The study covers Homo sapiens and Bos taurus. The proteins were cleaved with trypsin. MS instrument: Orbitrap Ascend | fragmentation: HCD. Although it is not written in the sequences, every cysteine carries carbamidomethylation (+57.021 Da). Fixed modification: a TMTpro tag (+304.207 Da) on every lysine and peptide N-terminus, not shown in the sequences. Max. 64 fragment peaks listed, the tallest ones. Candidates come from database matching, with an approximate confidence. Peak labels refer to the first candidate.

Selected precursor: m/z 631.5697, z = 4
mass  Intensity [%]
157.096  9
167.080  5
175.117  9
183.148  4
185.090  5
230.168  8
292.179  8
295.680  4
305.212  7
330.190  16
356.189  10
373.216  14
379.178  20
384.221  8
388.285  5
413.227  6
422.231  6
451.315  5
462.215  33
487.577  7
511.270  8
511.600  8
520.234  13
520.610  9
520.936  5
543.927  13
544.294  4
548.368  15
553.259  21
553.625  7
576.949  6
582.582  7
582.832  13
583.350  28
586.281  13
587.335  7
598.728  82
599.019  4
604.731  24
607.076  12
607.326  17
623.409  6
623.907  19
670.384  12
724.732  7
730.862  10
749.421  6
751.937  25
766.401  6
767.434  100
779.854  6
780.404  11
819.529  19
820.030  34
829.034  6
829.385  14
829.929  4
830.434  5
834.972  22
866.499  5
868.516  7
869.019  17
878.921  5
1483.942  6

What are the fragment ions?
175.12 = y1; 373.22 = y3; 583.35 = y5; 292.18 = y5++; 670.38 = y6; 767.43 = y7; 384.22 = y7++; 866.50 = y8; 751.94 = y14++; 295.68 = b2++; 379.18 = b3++; 779.85 = b10++; 520.23 = b10+++; 829.39 = b11++; 553.26 = b11+++; 878.92 = b12++; 586.28 = b12+++; 356.19 = y3-NH3; 749.42 = y7-H2O; 834.97 = y16-H3PO4++; 330.19 = b3-H3PO4++; 462.22 = b5-H3PO4++; 730.86 = b10-H3PO4++; 780.40 = b11-H3PO4++; 829.93 = b12-H3PO4++; 607.08 = precursor-H3PO4++++; 157.10 = int. PS-CO; 167.08 = int. PS-H2O; 185.09 = int. PS; 305.21 = cleaved tag; 607.33 = precursor-H3PO4++++ 13C; 830.43 = b12-H3PO4++ 13C

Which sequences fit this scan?
ERS(+79.97)PS(+79.97)PLRGNVVPSPLPTR
ID confidence: 99%
Not ruled out: -